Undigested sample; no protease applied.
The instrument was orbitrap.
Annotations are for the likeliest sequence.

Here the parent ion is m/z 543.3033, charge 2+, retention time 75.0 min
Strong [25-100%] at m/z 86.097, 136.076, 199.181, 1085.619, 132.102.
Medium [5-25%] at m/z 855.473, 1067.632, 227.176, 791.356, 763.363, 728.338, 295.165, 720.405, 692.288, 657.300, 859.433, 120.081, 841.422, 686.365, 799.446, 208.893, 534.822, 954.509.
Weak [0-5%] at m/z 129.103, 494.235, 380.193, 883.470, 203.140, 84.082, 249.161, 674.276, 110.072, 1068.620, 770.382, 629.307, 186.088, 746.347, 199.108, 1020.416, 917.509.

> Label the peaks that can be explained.
132.102 -> y1, 203.140 -> y2, 746.347 -> y6, 859.433 -> y7, 227.176 -> b2, 720.405 -> b6, 883.470 -> b7, 954.509 -> b8, 728.338 -> y6-H2O, 841.422 -> y7-H2O, 199.181 -> a2, 855.473 -> a7, 380.193 -> int. LEH, 494.235 -> int. LEHN, 86.097 -> immonium L/I, 110.072 -> immonium H, 136.076 -> immonium Y

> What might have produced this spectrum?
ILLEHNYAL
Assignment confidence: 99%